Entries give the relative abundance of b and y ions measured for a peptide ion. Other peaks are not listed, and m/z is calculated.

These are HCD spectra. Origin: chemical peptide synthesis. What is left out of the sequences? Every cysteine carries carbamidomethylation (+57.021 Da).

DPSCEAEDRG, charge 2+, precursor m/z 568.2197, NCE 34
> 923.352: 100% y8
> 836.320: 82% y7
> 547.247: 81% y5
> 676.290: 80% y6
> 510.706: 56% y9++
> 213.087: 38% b2
> 300.119: 33% b3
> 476.210: 28% y4
> 347.167: 26% y3
> 232.140: 20% y2
> 418.664: 9% y7++
> 589.192: 7% b5
> 460.150: 6% b4
> 462.180: 6% y8++
> 1020.405: 2% y9
> 660.229: 2% b6
> 789.272: 2% b7

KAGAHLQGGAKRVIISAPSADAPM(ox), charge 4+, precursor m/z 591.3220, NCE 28
> 263.106: 100% y2
> 677.048: 82% b21+++
> 700.727: 45% b22+++
> 829.994: 26% b17++
> 166.053: 20% y1
> 1015.069: 13% b21++
> 553.665: 7% b17+++
> 615.027: 6% b19+++
> 638.706: 6% b20+++
> 334.143: 5% y3
> 694.418: 3% b14++
> 794.476: 3% b16++
> 750.960: 2% b15++
> 957.555: 2% b20++
> 353.703: 2% b7++
> 733.078: 2% b23+++
> 1050.587: 1% b22++
> 706.399: 1% b7

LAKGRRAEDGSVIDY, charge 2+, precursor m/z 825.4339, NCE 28
> 734.897: 100% b14++
> 499.281: 50% b9++
> 677.383: 6% b13++
> 997.554: 4% b9
> 620.841: 3% b12++
> 441.767: 2% b8++
> 653.314: 2% y6
> 571.307: 1% b11++
> 410.192: 1% y3
> 297.108: 1% y2
> 527.791: 1% b10++
> 1124.522: 1% y10
> 733.373: 1% y13++
> 768.892: 1% y14++
> 182.081: 1% y1
> 682.447: 1% b6
> 882.527: 1% b8
> 526.346: 1% b5
> 753.484: 1% b7
> 509.261: 1% y4
> 768.341: 1% y7
> 968.421: 1% y9
> 185.128: 1% b2

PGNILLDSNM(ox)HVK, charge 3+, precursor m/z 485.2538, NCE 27
> 382.208: 100% b4
> 495.293: 89% b5
> 846.377: 86% y7
> 366.179: 46% y6++
> 731.350: 42% y6
> 959.461: 42% y8
> 269.124: 39% b3
> 678.851: 37% y12++
> 536.776: 28% y9++
> 480.234: 25% y8++
> 423.692: 25% y7++
> 147.113: 20% y1
> 644.318: 18% y5
> 723.404: 16% b7
> 604.790: 13% b11++
> 1072.546: 13% y9
> 246.181: 13% y2
> 155.081: 12% b2
> 530.276: 11% y4
> 650.340: 9% y11++
> 608.377: 8% b6
> 593.318: 7% y10++
> 383.240: 6% y3
> 654.324: 6% b12++
> 322.663: 4% y5++
> 1071.514: 2% b10